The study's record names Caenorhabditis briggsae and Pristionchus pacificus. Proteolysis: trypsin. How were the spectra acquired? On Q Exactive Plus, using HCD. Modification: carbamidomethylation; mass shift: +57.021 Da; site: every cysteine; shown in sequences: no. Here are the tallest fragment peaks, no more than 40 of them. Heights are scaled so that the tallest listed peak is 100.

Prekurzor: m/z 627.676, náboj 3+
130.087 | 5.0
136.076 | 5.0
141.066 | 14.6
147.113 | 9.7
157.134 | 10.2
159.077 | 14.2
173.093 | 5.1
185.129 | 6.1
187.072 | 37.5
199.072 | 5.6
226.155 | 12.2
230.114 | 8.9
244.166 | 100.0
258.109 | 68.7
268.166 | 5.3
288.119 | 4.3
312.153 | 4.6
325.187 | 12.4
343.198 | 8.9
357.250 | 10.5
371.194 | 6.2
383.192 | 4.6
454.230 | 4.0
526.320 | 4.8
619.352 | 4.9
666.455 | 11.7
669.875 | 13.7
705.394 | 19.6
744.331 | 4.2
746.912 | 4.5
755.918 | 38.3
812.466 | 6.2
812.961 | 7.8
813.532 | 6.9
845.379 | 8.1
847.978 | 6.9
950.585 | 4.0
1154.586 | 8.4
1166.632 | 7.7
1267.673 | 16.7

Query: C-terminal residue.
It is lysine (K).

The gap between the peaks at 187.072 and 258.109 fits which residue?
Peak-to-peak difference 71.037; matches alanine (A), residue mass 71.037.

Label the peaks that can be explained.
130.087 = y1-NH3, 147.113 = y1, 157.134 = internal AL-CO, 159.077 = a2, 173.093 = internal TA, 185.129 = internal AL, 187.072 = b2, 226.155 = y2-H2O, 230.114 = a3, 244.166 = y2, 258.109 = b3, 288.119 = internal TAD, 343.198 = a4, 357.250 = y3, 371.194 = b4, 454.230 = b5-H2O, 526.320 = y9 2+, 619.352 = y11 2+, 666.455 = y6, 669.875 = y12 2+, 705.394 = y13 2+, 746.912 = y14-H2O 2+, 755.918 = y14 2+, 812.466 = y15 2+, 812.961 = y15 2+ isotope, 813.532 = y7, 847.978 = y16 2+, 950.585 = y8

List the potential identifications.
ADALTATADTHFPIVIPK
Assignment confidence: firm, 99%

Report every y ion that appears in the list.
y1, y2, y3, y6, y7, y8, y9, y11, y12, y13, y14, y15 and y16.

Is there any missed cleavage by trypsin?
No missed sites.